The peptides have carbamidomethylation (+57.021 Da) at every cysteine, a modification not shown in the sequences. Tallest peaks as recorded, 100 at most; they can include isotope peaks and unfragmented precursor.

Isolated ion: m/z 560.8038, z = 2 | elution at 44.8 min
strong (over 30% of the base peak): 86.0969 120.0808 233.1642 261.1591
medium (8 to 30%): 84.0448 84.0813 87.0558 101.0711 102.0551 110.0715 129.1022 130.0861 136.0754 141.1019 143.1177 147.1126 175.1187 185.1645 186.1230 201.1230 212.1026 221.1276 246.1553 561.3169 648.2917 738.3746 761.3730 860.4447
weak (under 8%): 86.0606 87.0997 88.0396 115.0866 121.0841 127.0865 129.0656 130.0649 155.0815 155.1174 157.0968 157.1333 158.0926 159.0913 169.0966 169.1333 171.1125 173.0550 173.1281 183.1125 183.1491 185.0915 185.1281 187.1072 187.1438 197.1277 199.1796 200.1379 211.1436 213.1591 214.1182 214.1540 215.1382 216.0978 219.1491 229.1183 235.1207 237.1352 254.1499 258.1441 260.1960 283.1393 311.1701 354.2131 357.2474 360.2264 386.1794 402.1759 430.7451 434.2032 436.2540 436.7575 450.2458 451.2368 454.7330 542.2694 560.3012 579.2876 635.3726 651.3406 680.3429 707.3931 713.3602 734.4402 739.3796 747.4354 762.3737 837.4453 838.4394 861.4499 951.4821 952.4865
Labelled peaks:
imm. E-H2O: 84.0448
imm. L/I: 86.0969
imm. L/I 13C: 87.0997
imm. D: 88.0396
imm. E: 102.0551
imm. F: 120.0808
imm. F 13C: 121.0841
y1-NH3: 158.0926
int IS-CO: 173.1281
y1: 175.1187
int IS-H2O: 183.1125
int VI-CO: 185.1645
int IS: 201.1230
int VI: 213.1591
a2: 233.1642
y2: 246.1553
b2: 261.1591
b3: 360.2264
y6: 648.2917
y7: 761.3730
y7 13C: 762.3737
y8: 860.4447
y8 13C: 861.4499
Hits:
* LFVISEADAR: 99%
PTMs: none
Calculated monoisotopic mass: 1119.5924 Da
Error: +0.6 ppm
Share of listed intensity explained: 48%
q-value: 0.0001
Protein: Uncharacterized protein (PHATRDRAFT_28743, B7G3C6)
Observed mass: 1119.593 Da
Order not fixed by the main ion series: L1-F2, S5-D8

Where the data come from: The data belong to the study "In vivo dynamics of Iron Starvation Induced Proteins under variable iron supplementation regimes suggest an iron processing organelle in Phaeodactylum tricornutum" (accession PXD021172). Taxon: Phaeodactylum tricornutum. Sample conditions: material: cells. Proteins were cut into peptides with trypsin. Mass spectrometer: Q Exactive Plus.